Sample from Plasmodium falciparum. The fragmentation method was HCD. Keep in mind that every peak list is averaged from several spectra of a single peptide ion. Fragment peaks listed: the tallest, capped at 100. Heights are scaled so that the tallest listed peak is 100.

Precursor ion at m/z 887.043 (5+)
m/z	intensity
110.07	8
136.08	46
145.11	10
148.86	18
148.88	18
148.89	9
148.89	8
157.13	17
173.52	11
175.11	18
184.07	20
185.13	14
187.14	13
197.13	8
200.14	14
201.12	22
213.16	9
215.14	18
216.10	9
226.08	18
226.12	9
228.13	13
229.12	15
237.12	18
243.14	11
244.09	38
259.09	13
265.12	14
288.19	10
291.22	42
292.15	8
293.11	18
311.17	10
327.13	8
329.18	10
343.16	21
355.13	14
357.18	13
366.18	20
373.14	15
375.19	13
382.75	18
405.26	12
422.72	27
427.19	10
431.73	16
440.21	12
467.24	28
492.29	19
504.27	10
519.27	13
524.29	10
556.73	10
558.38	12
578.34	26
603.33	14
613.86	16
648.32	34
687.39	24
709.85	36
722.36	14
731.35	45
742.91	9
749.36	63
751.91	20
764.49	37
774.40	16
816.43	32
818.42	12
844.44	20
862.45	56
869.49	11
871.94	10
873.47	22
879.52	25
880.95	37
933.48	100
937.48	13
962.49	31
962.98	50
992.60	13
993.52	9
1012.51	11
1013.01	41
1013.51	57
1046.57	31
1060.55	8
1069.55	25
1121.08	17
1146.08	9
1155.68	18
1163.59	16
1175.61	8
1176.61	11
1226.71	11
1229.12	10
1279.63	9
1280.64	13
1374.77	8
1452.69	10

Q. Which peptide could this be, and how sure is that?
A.
- (itraq4)-M(ox)INETIAIENEVENLTMSTLTYEEEFAYLDK(itraq4)SNK(itraq4), firm, 99%

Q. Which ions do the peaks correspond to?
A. b7 = 933.48, b5 = 749.36, y14 2+ isotope = 1013.51, b6 = 862.45, y13 2+ isotope = 962.98, immonium Y = 136.08, b5-H2O = 731.35, y1 = 291.22, y14 2+ = 1013.01, internal NE = 244.09, y4 = 764.49, y12 2+ = 880.95, b4 = 648.32, y11 2+ = 816.43, y13 2+ = 962.49, b8 = 1046.57, y7 2+ = 578.34, y15 2+ = 1069.55, y5 = 879.52, y9 2+ = 687.39, internal EV-CO = 201.12, internal NEV = 343.16, y10 2+ = 751.91, b6-H2O = 844.44, y3 = 492.29, y7 = 1155.68, internal TY-CO = 237.12, internal TI = 215.14, internal NE-H2O = 226.08, internal YE = 293.11, y4 2+ = 382.75, internal IA-CO = 157.13, y17 2+ = 1163.59, y8 2+ = 613.86, internal EV = 229.12, internal ENE = 373.14, internal ENE-H2O = 355.13, internal IN-CO = 200.14, internal TY = 265.12, internal IA = 185.13, internal EE = 259.09, y6 = 992.60, internal IN = 228.13, internal TI-CO = 187.14, internal INE = 357.18, b3 = 519.27, y2 = 405.26, internal IE = 243.14, b7-CH4SO = 869.49, y8 = 1226.71, b9 isotope = 1176.61, cleaved tag = 145.11, y18 2+ = 1229.12, internal NLT-H2O = 311.17, y12-H2O 2+ = 871.94, internal NLT = 329.18, internal NE-CO = 216.10, y10-H2O 2+ = 742.91, y19 2+ = 1279.63, b9 = 1175.61, y15-H2O 2+ = 1060.55, b1 = 292.15, internal TI-H2O = 197.13

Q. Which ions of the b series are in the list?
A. b1, b3, b4, b5, b6, b7, b8 and b9.

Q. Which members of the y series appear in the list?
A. y1, y2, y3, y4, y5, y6, y7, y8, y9, y10, y11, y12, y13, y14, y15, y17, y18 and y19.

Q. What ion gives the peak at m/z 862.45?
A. The ion at m/z 862.45 is b6, corresponding to the first 6 residues (MINETI), charge 1+.